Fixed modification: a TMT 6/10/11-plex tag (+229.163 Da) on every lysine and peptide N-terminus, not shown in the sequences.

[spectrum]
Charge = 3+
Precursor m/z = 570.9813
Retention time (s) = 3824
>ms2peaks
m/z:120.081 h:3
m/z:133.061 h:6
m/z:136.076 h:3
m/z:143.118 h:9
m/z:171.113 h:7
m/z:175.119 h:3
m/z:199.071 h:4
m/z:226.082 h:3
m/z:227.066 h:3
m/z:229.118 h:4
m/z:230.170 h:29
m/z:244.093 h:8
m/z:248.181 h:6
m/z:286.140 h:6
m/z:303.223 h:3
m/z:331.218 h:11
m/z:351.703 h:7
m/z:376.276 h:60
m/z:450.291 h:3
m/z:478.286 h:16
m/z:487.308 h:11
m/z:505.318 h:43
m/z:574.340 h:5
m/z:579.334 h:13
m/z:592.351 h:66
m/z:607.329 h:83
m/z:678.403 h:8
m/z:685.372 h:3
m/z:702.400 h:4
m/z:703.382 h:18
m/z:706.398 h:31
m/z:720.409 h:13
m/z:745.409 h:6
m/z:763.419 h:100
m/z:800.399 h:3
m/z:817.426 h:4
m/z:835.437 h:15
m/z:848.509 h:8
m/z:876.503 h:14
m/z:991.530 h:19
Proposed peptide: TFEVGLDQSEK [almost certain]
Mods: only the fixed ones | Chemical formula: C70[13C]8H125N15[15N]2O25 | Calculated monoisotopic mass: 1709.9242 Da | Intensity explained: 95% | Bonds covered: 10 of 10 | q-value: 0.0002 | Protein: Transient receptor potential cation channel trpm (Trpm, A8DYE2) | Position in protein: 441-451 | Neutral mass: 1709.922 Da
Peak assignments: [(376.276, "y1"), (505.318, "y2"), (592.351, "y3"), (720.409, "y4"), (835.437, "y5"), (331.218, "b1"), (478.286, "b2"), (607.329, "b3"), (706.398, "b4"), (763.419, "b5"), (876.503, "b6"), (991.530, "b7"), (487.308, "y2-H2O"), (574.340, "y3-H2O"), (702.400, "y4-H2O"), (703.382, "y4-NH3"), (351.703, "y4-H2O++"), (817.426, "y5-H2O"), (745.409, "b5-H2O"), (303.223, "a1"), (450.291, "a2"), (579.334, "a3"), (678.403, "a4"), (848.509, "a6"), (143.118, "internal-GL-CO"), (171.113, "internal-GL"), (229.118, "internal-EV"), (244.093, "internal-DQ"), (286.140, "internal-EVG"), (120.081, "imm. F"), (230.170, "intact tag")]

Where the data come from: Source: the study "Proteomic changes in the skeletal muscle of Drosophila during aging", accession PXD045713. Organism(s): Drosophila melanogaster. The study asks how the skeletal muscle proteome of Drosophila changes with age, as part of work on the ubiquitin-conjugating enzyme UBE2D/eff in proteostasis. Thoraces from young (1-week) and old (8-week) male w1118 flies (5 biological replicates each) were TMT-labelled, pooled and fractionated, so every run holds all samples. Experimental condition: run type: fraction series; strain: w1118; material: thorax (skeletal muscle), male; mixed conditions: age 1 week and 8 weeks; fraction: 14. The sample was digested using trypsin. These are HCD spectra acquired on Orbitrap Fusion.